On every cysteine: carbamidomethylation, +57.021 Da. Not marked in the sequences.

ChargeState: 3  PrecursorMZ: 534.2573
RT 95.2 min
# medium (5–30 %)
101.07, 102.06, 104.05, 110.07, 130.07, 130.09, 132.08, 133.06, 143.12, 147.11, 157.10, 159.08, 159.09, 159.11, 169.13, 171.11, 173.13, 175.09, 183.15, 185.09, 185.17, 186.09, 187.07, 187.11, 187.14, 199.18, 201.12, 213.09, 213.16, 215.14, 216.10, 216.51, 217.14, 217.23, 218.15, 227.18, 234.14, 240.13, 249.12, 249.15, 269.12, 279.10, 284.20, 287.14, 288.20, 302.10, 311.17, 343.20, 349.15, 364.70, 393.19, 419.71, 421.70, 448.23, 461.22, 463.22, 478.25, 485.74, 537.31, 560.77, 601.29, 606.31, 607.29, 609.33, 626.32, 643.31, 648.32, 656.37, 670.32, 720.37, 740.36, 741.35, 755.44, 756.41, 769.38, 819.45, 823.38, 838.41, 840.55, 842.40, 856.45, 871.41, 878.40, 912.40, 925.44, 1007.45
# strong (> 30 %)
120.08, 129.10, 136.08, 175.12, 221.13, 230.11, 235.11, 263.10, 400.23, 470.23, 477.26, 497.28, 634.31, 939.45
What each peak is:
104.05: immonium M
110.07: immonium H
120.08: immonium F
175.12: y1+
235.11: a2+
263.10: b2+
269.12: int. ANT-H2O
287.14: int. ANT
393.19: y7++
421.70: y8++
461.22: y9-H2O++
470.23: y9++
634.31: y12++
648.32: y6+
741.35: b7-H2O+
842.40: y8+
939.45: y9+
What it could be:
1) DFANTIPGHGGIMDR [almost certain, 99%]
Elemental formula: C68H105N21O22S; Error: +2.3 ppm; Cleavages seen: 7 of 14
Probable co-eluting peptide: VALVYGQMNEPPGAR [z=3] - b2+ 171.11, b3+ 284.20, y4+ 400.23, y5+ 497.28, y8+ 871.41

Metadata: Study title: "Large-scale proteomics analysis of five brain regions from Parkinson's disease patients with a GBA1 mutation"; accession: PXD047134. Material from Homo sapiens was analysed. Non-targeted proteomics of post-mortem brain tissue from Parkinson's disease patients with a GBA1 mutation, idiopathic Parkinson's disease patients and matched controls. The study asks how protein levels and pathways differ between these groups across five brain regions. Conditions of this sample: material: brain tissue; clinical group: idiopathic Parkinson's disease. The proteins were cleaved with trypsin. Acquisition details: instrument Q Exactive HF, fragmentation HCD.